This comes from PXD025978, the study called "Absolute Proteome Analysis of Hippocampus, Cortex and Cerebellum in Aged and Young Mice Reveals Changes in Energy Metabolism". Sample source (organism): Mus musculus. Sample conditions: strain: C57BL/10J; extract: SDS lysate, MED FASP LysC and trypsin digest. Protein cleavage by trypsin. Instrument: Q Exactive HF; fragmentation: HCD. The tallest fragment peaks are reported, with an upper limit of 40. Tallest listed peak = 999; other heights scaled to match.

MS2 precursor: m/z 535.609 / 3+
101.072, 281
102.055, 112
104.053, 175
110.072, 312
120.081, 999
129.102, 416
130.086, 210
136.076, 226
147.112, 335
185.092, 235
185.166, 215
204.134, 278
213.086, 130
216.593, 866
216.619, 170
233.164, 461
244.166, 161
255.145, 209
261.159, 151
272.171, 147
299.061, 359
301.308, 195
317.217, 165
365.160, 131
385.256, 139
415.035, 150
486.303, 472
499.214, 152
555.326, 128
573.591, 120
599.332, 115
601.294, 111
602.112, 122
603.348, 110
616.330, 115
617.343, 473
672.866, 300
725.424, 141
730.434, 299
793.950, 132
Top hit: SPEGQFTQLMTLPR
Reliability: very high, 99%
Modified residues: none | Molecular formula: C70H113N19O22S | Calculated monoisotopic mass: 1603.8028 Da | Explained intensity: 38% | Backbone bonds with an ion: 7 of 13 | Protein match: Phosphatidate cytidylyltransferase, mitochondrial (Tamm41, Q3TUH1) | Position in protein: 240-253 | Measured neutral mass: 1603.805 Da | Order not fixed by the main ion series: S1-P2, E3-Q5, F6-Q8, P13-R14
Matched peaks:
101.072 imm(Q)
102.055 imm(E)
104.053 imm(M)
120.081 imm(F)
185.092 b(2)
255.145 y(2)-NH3
272.171 y(2)
385.256 y(3)
486.303 y(4)
499.214 b(5)
599.332 y(5)-H2O
617.343 y(5)
730.434 y(6)